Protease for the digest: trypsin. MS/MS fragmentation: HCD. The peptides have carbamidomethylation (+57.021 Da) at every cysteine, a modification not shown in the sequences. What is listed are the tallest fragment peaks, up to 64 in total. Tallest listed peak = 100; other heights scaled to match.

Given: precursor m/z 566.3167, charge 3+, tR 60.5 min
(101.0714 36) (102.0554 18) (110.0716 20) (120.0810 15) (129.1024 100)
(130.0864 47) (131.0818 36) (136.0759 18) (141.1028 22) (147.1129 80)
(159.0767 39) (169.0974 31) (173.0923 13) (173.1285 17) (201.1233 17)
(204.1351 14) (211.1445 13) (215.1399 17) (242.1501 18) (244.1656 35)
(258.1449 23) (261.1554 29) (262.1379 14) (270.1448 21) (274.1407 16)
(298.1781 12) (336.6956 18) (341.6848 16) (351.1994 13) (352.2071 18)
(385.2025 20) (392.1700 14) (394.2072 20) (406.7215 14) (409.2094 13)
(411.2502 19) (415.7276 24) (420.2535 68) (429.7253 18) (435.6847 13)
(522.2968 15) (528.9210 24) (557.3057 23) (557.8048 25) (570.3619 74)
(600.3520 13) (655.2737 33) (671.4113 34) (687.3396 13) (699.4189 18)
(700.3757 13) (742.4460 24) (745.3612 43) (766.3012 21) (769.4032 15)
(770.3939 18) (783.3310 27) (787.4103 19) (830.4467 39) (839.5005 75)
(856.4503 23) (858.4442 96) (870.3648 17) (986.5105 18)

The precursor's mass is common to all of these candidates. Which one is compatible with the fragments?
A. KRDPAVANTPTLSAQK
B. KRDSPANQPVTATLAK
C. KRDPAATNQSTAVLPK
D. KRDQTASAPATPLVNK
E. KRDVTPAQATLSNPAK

Answer D: KRDQTASAPATPLVNK. b and y ions that find a matching peak: 1 for A, 4 for B, 2 for C, 13 for D and 2 for E.

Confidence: 0.99
Peak identities: 101.0714 imm. Q; 129.1024 y1-H2O; 130.0864 y1-NH3; 131.0818 y2²⁺; 141.1028 internal-AP-CO; 147.1129 y1; 159.0767 internal-AS; 169.0974 internal-AP; 173.0923 internal-TA; 211.1445 internal-PL; 261.1554 y2; 270.1448 internal-PAT; 341.6848 b6-H2O²⁺; 385.2025 b7-H2O²⁺; 394.2072 b7²⁺; 411.2502 y8-H2O²⁺; 420.2535 y8²⁺; 429.7253 b8²⁺; 570.3619 y5; 671.4113 y6; 700.3757 b6; 742.4460 y7; 769.4032 b7-H2O; 787.4103 b7; 830.4467 a8; 839.5005 y8; 858.4442 b8